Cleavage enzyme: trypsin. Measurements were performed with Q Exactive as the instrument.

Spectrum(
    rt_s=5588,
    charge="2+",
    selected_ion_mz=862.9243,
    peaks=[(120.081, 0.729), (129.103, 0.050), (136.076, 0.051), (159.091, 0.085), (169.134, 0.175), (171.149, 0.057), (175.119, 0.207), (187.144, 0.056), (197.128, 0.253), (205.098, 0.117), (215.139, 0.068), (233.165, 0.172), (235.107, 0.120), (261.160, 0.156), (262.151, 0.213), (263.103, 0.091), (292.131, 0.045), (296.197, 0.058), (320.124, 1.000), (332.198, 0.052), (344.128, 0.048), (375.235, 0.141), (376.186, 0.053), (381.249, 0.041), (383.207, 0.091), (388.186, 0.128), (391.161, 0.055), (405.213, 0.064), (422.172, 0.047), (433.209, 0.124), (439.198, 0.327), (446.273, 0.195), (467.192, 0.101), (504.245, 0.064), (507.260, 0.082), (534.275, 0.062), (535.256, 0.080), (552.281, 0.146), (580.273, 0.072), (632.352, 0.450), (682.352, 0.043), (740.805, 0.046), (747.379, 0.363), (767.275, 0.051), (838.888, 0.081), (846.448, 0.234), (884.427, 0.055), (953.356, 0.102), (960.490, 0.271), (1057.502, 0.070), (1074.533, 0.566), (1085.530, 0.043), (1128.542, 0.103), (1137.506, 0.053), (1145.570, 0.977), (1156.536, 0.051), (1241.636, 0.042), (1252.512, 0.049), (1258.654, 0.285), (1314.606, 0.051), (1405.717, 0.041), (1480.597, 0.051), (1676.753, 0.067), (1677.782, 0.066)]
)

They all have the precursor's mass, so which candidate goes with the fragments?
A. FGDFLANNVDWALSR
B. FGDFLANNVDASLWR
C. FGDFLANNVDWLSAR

Candidate A. Matched b and y ion counts: 16 for A, 13 for B and 14 for C.

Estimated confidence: 0.99
Marked peaks:
175.12: y1
262.15: y2
375.24: y3
446.27: y4
632.35: y5
747.38: y6
846.45: y7
960.49: y8
1074.53: y9
1145.57: y10
1258.65: y11
1405.72: y12
205.10: b2
320.12: b3
467.19: b4
580.27: b5
1057.50: y9-NH3
1128.54: y10-NH3
1241.64: y11-NH3
292.13: a3
439.20: a4
552.28: a5
233.17: internal FL-CO
235.11: internal DF-CO
261.16: internal FL
263.10: internal DF
332.20: internal FLA
376.19: internal DFL
433.21: internal GDFL
120.08: imm. F
159.09: imm. W